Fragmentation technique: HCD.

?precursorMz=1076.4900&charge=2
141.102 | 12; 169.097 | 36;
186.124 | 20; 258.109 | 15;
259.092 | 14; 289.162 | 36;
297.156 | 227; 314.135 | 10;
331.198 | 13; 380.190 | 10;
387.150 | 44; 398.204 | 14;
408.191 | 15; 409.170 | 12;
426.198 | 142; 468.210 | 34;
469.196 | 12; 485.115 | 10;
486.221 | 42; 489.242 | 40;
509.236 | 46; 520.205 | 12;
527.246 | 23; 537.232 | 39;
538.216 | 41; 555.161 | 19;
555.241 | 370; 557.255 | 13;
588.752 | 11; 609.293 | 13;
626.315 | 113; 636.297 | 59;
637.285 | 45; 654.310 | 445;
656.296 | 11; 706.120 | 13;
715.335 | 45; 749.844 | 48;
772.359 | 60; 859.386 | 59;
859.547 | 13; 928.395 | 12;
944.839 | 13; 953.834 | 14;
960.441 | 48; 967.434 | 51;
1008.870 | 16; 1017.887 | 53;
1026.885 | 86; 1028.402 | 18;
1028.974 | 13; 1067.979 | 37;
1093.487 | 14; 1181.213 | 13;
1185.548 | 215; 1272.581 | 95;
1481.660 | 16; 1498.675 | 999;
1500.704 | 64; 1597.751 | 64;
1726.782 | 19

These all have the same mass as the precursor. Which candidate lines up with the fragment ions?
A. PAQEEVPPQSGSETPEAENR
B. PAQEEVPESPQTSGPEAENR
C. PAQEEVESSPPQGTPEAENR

Option B, PAQEEVPESPQTSGPEAENR. b and y ions matched: 13 for A, 18 for B and 12 for C.

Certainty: very high
Matched peaks: 141.102 = a2 | 169.097 = b2 | 258.109 = internal QE | 259.092 = internal EE | 289.162 = y2 | 297.156 = b3 | 314.135 = internal PES | 387.150 = internal QEE | 398.204 = a4 | 408.191 = b4-H2O | 409.170 = b4-NH3 | 426.198 = b4 | 486.221 = internal QEEV | 489.242 = y4 | 527.246 = a5 | 537.232 = b5-H2O | 538.216 = b5-NH3 | 555.241 = b5 | 626.315 = a6 | 636.297 = b6-H2O | 637.285 = b6-NH3 | 654.310 = b6 | 715.335 = y6 | 749.844 = y14++ | 772.359 = y7 | 859.386 = y8 | 960.441 = y9 | 967.434 = b9 | 1067.979 = parent-NH3++ | 1185.548 = y11 | 1272.581 = y12 | 1481.660 = y14-NH3 | 1498.675 = y14 | 1597.751 = y15 | 1726.782 = y16